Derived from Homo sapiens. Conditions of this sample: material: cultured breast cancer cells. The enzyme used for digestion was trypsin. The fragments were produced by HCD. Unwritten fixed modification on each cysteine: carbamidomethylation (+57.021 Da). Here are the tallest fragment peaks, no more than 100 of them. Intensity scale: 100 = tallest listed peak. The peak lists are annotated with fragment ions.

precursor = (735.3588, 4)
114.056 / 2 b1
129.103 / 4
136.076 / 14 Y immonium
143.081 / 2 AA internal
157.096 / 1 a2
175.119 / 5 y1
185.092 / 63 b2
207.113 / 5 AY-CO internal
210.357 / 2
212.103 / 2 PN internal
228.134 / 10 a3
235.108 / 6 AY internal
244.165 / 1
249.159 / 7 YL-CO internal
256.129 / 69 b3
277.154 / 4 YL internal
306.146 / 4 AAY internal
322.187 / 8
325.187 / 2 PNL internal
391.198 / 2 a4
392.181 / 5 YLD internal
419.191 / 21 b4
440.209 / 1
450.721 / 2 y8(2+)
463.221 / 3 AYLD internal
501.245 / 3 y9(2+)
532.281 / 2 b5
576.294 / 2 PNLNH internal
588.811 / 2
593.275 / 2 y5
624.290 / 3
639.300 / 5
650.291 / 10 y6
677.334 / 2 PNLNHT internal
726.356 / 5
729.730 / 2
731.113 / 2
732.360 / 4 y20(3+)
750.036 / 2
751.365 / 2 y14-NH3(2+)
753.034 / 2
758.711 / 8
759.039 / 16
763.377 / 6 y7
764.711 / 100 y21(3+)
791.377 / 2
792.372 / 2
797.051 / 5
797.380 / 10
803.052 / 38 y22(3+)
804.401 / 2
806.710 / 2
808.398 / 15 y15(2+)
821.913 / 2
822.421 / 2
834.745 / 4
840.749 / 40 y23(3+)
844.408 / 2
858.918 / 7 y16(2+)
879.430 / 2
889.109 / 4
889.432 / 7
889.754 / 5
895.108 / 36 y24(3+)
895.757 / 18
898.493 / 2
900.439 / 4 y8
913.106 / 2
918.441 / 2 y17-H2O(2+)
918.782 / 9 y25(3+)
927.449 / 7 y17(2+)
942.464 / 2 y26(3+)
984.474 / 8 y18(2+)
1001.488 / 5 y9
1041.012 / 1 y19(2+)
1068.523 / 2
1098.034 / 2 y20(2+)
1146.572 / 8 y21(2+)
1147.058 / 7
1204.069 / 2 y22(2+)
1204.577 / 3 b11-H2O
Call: [Acetyl]-AAAYLDPNLNHTPNSSTKTHLGTGMER
Match probability: 99%
Modifications: acetylation on the N-terminus | Intensity explained: 79% | Protein's organism: Homo sapiens | Order not shown by the fragments: P13-K18, T23-E26